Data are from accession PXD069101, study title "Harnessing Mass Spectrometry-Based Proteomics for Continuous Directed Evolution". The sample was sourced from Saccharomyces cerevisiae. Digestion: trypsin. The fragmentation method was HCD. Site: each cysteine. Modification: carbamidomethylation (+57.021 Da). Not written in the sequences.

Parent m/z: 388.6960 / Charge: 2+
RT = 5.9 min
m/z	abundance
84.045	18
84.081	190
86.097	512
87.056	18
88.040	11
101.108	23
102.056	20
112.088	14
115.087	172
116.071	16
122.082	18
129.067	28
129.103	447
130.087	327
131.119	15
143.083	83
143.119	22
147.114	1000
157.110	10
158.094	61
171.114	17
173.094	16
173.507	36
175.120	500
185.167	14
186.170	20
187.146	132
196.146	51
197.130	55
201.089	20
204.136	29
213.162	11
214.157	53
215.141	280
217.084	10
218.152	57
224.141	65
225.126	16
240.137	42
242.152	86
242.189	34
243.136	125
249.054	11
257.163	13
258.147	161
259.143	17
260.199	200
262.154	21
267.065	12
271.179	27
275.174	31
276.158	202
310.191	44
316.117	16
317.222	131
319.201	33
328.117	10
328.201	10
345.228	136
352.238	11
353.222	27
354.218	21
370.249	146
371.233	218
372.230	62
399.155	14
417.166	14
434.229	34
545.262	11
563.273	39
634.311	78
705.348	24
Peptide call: AAAEDTAK (99%)
Mods: none
Elemental formula: C31H53N9O14
Explained intensity: 40%
Bond coverage: 7 of 7
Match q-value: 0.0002
Source protein: Aspartate--tRNA ligase, cytoplasmic (DPS1, P04802)
Residues: 65-72
Peak identities: 84.045 -> imm E-H2O | 84.081 -> imm K-NH3 | 88.040 -> imm D | 101.108 -> imm K | 102.056 -> imm E | 115.087 -> a(2) | 129.103 -> y(1)-H2O | 130.087 -> y(1)-NH3 | 143.083 -> b(2) | 147.114 -> y(1) | 218.152 -> y(2) | 316.117 -> int AED | 319.201 -> y(3) | 417.166 -> int AEDT | 434.229 -> y(4) | 545.262 -> y(5)-H2O | 563.273 -> y(5) | 634.311 -> y(6) | 705.348 -> y(7)